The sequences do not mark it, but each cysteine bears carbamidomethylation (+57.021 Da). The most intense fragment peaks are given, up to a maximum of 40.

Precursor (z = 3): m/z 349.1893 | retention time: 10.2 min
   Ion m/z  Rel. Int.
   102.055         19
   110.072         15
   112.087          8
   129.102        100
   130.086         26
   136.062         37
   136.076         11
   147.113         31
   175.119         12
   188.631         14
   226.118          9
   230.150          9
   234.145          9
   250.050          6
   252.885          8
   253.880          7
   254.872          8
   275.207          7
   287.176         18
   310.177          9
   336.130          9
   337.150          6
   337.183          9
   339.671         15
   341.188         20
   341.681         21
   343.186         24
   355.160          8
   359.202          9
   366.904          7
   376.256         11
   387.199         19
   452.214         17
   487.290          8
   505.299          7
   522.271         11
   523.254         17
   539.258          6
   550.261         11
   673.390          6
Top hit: EDKPAETKK - 99%
Mods: none
Chemical formula: C44H76N12O17
Theoretical neutral mass: 1044.5451 Da
Error: +0.9 ppm
Intensity explained: 49%
From protein: LIM domain and actin-binding protein 1 (LIMA1, Q9UHB6)
Position in protein: 519-527
Taxon: Homo sapiens
Observed mass: 1044.546 Da
Residues whose order the peaks leave open: E1-K3, P4-A5
Identified fragments:
147.113,y1
275.207,y2
376.256,y3
188.631,y3 2+
505.299,y4
673.390,y6
129.102,y1-H2O
130.086,y1-NH3
487.290,y4-H2O
355.160,b3-H2O
452.214,b4-H2O
523.254,b5-H2O
102.055,a1
343.186,prec-H2O 3+

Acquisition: The analysed material came from Homo sapiens. Conditions of this sample: material: cell line; strain: SKOV3IP1. Proteins were cut into peptides with trypsin. MS2 fragmentation method: HCD.